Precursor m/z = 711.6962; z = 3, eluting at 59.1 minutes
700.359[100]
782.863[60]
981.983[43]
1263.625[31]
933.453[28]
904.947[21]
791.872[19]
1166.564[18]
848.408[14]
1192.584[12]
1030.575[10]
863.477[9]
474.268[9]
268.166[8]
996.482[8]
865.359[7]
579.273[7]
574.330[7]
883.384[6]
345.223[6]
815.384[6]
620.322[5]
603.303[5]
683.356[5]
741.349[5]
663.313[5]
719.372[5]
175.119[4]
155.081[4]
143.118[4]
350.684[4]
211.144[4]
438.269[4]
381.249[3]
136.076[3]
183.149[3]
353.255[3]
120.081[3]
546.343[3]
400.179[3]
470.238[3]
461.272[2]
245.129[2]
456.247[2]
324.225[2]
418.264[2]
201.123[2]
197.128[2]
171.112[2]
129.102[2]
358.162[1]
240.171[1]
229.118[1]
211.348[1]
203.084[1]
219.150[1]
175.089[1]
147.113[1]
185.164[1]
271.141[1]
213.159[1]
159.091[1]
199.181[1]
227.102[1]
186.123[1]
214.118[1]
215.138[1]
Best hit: GIPGLLWETSLLDPEEGIR plus a potassium ion in place of a proton (+37.956 Da), site not determined
Chance of being right: 0.90
Observed mass: 2132.067 Da
Marked peaks: a_2 143.118, int PG 155.081, immonium W 159.091, b_2 171.112, y_1 175.119, int IP-CO 183.149, int SL 201.123, int IP 211.144, int PE 227.102, int LD 229.118, a_3 240.171, b_3 268.166, y_3 345.223, y_6++ 350.684, int IPGL 381.249, b_5 438.269, y_4 474.268, y_5 603.303, y_6 700.359, y_13-H2O++ 782.863, y_13++ 791.872, y_7 815.384, y_14++ 848.408, y_15++ 904.947, y_16++ 933.453, y_17++ 981.983

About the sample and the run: The analysed material came from Polytomella sp. SAG 198.80. Peptides were generated by digestion with trypsin. Which instrument? Q Exactive HF.